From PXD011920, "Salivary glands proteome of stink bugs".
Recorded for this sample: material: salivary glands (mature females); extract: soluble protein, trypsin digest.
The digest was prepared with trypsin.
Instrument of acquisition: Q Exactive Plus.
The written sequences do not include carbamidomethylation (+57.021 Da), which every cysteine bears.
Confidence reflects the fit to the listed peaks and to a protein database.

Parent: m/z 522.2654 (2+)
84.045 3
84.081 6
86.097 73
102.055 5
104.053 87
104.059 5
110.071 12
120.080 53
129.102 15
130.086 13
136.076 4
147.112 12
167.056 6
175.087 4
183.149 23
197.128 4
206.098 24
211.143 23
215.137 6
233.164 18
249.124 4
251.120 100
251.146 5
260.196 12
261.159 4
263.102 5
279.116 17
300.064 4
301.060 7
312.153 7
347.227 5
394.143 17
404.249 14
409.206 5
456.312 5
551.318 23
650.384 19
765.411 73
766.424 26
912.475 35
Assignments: {"imm(K-NH3)": 84.081, "imm(L/I)": 86.097, "imm(M)": 104.053, "imm(F)": 120.080, "y(1)-H2O": 129.102, "y(1)-NH3": 130.086, "y(1)": 147.112, "a(2)": 251.120, "y(2)": 260.196, "internal FD": 263.102, "b(2)": 279.116, "y(3)": 347.227, "b(3)": 394.143, "y(4)": 404.249, "y(5)": 551.318, "y(6)": 650.384, "y(7)": 765.411, "y(8)": 912.475}
Ranking: {"MFDVFGSLK": "99%"}
Modified residues: none | Molecular formula: C49H74N10O13S | Calculated monoisotopic mass: 1042.5158 Da | Error: +0.5 ppm | Matched intensity: 74% | Order taken from the database: none